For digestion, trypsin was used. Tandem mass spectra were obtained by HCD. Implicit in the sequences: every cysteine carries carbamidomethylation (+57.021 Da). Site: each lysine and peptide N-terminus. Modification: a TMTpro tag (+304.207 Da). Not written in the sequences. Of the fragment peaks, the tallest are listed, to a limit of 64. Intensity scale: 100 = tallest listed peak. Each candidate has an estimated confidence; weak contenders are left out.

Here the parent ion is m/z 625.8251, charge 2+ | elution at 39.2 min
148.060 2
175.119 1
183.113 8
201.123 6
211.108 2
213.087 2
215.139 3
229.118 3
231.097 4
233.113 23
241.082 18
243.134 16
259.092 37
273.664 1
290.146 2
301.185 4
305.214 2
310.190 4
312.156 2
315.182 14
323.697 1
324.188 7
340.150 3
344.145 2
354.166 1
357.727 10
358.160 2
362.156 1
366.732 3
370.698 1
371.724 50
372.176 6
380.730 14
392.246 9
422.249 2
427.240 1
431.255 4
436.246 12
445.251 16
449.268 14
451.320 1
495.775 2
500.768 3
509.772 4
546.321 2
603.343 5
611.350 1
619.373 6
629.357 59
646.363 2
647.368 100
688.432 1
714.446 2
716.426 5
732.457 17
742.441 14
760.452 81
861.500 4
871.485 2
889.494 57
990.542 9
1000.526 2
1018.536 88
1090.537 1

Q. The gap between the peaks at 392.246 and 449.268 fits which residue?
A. Difference 57.022, in line with glycine (G) (residue mass 57.021).

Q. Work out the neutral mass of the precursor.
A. 1249.636 Da, found by subtracting 1.00728 from the m/z and multiplying the difference by 2.

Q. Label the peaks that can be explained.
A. 233.113 is y2; 362.156 is y3; 392.246 is b1; 449.268 is b2; 546.321 is b3; 647.368 is b4; 760.452 is b5; 889.494 is b6; 1018.536 is b7; 344.145 is y3-H2O; 431.255 is b2-H2O; 629.357 is b4-H2O; 742.441 is b5-H2O; 871.485 is b6-H2O; 1000.526 is b7-H2O; 619.373 is a4; 732.457 is a5; 861.500 is a6; 990.542 is a7; 201.123 is EV-CO internal; 211.108 is EV-H2O internal; 215.139 is TI internal; 229.118 is EV internal; 231.097 is EE-CO internal; 241.082 is EE-H2O internal; 243.134 is IE internal; 259.092 is EE internal; 340.150 is EEV-H2O internal; 354.166 is IEE-H2O internal; 358.160 is EEV internal; 372.176 is IEE internal; 305.214 is cleaved tag

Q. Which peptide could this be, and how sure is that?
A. SGPTIEEVD (secure, 99%)

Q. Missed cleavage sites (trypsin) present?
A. Zero.